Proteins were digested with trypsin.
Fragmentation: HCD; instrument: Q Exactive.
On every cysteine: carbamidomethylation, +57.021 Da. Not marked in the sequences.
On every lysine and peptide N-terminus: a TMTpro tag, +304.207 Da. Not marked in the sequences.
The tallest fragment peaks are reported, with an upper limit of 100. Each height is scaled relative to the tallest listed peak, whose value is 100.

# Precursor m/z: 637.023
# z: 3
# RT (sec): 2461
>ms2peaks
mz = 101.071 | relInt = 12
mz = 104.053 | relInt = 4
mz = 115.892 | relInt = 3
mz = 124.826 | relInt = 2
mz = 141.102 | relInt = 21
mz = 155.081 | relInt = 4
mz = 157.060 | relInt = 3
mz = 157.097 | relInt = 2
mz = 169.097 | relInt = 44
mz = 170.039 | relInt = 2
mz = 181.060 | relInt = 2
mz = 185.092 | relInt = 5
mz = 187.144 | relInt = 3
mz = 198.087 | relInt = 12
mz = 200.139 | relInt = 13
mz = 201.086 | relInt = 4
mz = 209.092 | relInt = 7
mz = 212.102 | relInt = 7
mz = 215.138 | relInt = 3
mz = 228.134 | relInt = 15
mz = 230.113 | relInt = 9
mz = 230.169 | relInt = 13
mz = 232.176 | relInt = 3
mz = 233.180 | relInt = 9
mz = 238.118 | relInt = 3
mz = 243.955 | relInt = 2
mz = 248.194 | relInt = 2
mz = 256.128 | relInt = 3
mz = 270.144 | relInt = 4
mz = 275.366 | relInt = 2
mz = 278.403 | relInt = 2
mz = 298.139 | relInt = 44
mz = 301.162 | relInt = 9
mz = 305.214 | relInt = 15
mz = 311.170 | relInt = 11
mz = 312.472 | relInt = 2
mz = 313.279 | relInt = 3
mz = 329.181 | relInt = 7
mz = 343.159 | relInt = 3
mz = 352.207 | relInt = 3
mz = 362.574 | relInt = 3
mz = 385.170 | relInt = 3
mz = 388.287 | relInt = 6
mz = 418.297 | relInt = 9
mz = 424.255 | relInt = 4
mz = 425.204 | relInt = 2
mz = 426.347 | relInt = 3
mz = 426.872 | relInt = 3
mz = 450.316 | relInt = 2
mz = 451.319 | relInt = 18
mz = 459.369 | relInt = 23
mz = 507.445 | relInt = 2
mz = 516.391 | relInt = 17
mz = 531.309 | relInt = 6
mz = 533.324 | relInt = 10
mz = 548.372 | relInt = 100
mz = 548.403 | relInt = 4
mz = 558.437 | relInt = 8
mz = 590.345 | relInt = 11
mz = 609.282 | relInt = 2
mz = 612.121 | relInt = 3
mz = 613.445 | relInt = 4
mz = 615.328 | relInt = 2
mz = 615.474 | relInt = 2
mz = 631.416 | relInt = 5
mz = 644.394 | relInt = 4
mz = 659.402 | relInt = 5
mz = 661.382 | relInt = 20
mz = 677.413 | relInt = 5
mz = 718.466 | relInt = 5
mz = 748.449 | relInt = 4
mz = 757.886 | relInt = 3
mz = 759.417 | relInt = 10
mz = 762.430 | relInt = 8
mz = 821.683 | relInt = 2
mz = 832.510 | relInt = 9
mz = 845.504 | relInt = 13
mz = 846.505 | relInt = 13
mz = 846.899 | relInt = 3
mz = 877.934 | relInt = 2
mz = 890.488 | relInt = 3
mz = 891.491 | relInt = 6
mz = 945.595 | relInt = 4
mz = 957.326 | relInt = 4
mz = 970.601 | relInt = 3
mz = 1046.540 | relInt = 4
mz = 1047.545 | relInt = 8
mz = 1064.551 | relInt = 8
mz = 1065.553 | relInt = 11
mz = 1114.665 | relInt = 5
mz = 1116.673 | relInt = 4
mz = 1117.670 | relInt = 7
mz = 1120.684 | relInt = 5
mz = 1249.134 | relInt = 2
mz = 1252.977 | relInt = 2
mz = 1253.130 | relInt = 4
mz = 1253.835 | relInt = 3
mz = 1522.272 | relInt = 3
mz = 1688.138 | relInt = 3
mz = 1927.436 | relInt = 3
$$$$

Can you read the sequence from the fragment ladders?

The precursor at m/z 637.023, charge 3+, has a neutral mass of 1908.047 Da.

From the C-terminus, the y series, with water plus one proton (19.018) as its origin:
y1 451.319: +432.301 = K(+304.21)
y2 548.372: +97.053 = P
y3 677.413: +129.041 = E
y4 748.449: +71.036 = A
y5 845.504: +97.055 = P
Mass difference, last y ion to MH+: 1063.55 = a stretch of undetermined residues

The b ions, taken from the N-terminus, build up from a proton (1.007):
b1 418.297: +417.290 = L/I with the terminal +304.21
b2 533.324: +115.027 = D
b3 590.345: +57.021 = G
b4 661.382: +71.037 = A
b5 762.430: +101.048 = T
b6 890.488: +128.058 = Q
b8 1064.551: +174.063 = perhaps S + S

The steps fix LDGATQ<gap 174.063>PAEPK, where a mass stands for residues that they leave open. Each L may be isoleucine.

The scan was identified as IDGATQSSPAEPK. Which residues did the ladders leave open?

Gap 174.063 -> SS (174.064)
Peptide mass: 1908.045 Da (calculated).

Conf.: 99%
Fragment ions: 101.071 is Imm-Q; 212.102 is internal GAT-H2O; 230.113 is internal GAT; 238.118 is internal SPA-H2O; 256.128 is internal SPA; 298.139 is internal PAE; 305.214 is tag ion; 343.159 is internal SSPA; 385.170 is internal SPAE; 418.297 is b1; 451.319 is y1; 533.324 is b2; 548.372 is y2; 590.345 is b3; 659.402 is y3-H2O; 661.382 is b4; 677.413 is y3; 748.449 is y4; 762.430 is b5; 845.504 is y5; 846.505 is y5 M+1; 890.488 is b6; 1046.540 is b8-H2O; 1064.551 is b8